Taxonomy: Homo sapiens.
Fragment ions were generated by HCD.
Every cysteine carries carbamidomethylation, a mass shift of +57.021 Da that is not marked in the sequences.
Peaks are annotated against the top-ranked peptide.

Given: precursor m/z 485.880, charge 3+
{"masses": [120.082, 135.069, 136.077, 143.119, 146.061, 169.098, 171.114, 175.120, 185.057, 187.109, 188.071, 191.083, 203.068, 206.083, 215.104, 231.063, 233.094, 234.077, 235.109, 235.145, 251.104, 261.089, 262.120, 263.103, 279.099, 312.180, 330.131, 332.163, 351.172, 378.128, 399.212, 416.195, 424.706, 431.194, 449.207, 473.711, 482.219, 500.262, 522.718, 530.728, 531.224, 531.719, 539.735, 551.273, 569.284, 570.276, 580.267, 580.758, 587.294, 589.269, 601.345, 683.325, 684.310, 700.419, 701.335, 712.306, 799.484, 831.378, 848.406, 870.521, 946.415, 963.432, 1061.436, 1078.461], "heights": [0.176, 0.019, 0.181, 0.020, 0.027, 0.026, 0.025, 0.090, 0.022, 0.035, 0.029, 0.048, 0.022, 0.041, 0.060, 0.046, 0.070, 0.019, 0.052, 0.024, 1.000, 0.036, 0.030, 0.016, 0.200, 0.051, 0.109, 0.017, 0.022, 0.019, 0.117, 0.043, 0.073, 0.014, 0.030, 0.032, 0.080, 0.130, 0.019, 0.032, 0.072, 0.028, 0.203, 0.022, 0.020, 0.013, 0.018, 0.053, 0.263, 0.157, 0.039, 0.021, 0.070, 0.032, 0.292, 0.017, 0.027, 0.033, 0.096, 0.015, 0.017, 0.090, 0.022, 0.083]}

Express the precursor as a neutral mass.
Result 1454.618 Da; calc: (m/z − 1.00728) × 3.

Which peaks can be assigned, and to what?
120.082	immonium F
136.077	immonium Y
175.120	y1
187.109	int VD-CO
203.068	int DD-CO
215.104	int VD
231.063	int DD
235.109	int DF-CO
251.104	a2
261.089	b2-H2O
262.120	int FN
263.103	int DF
279.099	b2
312.180	y2
330.131	int VDD
351.172	y6++
399.212	y3
416.195	y7-NH3++
424.706	y7++
473.711	y8-NH3++
482.219	y8++
500.262	y4
530.728	y9-H2O++
531.224	y9-NH3++
539.735	y9++
569.284	y5-H2O
580.267	y10-H2O++
580.758	y10-NH3++
587.294	y5
589.269	y10++
683.325	y6-H2O
684.310	y6-NH3
701.335	y6
831.378	y7-NH3
848.406	y7
946.415	y8-NH3
963.432	y8
1061.436	y9-NH3
1078.461	y9

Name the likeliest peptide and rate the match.
  DYVDDFNSTSHR - 99%

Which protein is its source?
Centrosomal protein 43 (CEP43, O95684), residues 336 to 347.

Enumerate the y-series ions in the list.
y1, y2, y3, y4, y5, y6, y7, y8, y9 and y10.